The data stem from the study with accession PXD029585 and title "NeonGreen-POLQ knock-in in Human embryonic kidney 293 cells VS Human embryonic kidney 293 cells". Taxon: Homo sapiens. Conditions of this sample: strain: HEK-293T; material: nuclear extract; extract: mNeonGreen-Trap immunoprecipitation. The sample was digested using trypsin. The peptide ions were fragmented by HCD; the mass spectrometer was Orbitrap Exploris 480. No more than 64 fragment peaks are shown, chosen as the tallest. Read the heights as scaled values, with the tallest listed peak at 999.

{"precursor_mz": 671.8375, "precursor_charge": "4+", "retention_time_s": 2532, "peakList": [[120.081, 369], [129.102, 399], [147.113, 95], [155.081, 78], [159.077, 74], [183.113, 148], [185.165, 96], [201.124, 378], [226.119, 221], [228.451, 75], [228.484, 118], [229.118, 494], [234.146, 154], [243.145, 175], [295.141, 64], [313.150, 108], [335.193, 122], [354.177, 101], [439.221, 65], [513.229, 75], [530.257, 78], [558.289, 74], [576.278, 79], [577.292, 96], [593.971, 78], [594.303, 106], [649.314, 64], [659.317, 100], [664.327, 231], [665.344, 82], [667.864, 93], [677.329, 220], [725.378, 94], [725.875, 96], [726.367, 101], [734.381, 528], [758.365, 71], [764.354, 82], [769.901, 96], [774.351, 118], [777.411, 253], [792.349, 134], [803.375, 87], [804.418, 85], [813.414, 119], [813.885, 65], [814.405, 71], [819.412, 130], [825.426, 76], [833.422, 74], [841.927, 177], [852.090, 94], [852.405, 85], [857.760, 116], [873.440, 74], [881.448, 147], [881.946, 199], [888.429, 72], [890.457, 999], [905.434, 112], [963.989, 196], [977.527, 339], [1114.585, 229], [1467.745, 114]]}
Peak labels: y17²⁺ (890.457) | y13²⁺ (734.381) | b2 (229.118) | y1-H2O (129.102) | a2 (201.124) | imm. F (120.081) | y9 (977.527) | y7 (777.411) | y6 (664.327) | y10 (1114.585) | PQ internal (226.119) | y17-NH3²⁺ (881.946) | y18²⁺ (963.989) | y16²⁺ (841.927) | NK internal (243.145) | y2 (234.146) | y17-H2O²⁺ (881.448) | y23³⁺ (819.412) | y3 (335.193) | y15²⁺ (813.414) | y24³⁺ (857.760) | y13 (1467.745) | b8 (905.434) | PGSA internal (313.150) | y17³⁺ isotope (594.303) | PQQ internal (354.177) | y5 (577.292) | y13-NH3²⁺ (725.875) | y14²⁺ (769.901) | y1 (147.113) | y13-H2O²⁺ (725.378) | y15-H2O²⁺ (804.418) | b10²⁺ (530.257) | y17³⁺ (593.971) | PG internal (155.081) | y16-NH3²⁺ (833.422) | TG internal (159.077) | b7 (758.365) | b13-NH3²⁺ (649.314)
Shortlist:
  IDTGENKFPGSAPQQHSILSNQTSK [99%]
Modifications: none | Monoisotopic mass: 2683.3202 Da | Matched intensity: 76% | Cleavages seen: 16 of 24 | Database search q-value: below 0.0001 | Precursor neutral mass: 2683.321 Da | Residues whose order the peaks leave open: T3-K7, P13-Q15, S17-I18, N21-Q22